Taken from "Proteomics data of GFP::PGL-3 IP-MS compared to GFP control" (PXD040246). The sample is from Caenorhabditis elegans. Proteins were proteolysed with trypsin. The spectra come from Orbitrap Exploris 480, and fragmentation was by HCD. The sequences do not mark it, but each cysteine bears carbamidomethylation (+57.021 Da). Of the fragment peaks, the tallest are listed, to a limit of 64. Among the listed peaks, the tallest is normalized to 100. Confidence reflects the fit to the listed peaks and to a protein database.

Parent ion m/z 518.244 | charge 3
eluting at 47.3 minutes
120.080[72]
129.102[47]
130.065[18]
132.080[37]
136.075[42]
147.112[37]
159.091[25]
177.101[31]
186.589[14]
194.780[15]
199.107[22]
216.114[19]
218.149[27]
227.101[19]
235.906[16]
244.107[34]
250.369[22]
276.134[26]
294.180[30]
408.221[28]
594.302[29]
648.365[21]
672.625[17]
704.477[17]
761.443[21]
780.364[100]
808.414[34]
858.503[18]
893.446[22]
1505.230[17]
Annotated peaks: 120.080 (imm F), 129.102 (y1-H2O), 147.112 (y1), 159.091 (imm W), 216.114 (a2), 244.107 (b2), 294.180 (y2), 408.221 (y3), 594.302 (y4), 780.364 (y6), 893.446 (y7)
Candidate: GWTNNSIGEWNFK
Match confidence: secure, 99%
Other possibilities: nothing close
Modifications: none; Formula: C71H97N19O21; Theoretical neutral mass: 1551.7106 Da; Share of listed intensity explained: 50%; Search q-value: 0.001; Organism: Caenorhabditis elegans; Observed mass: 1551.710 Da; Order not fixed by the main ion series: G1-W2, T3-S6, G8-E9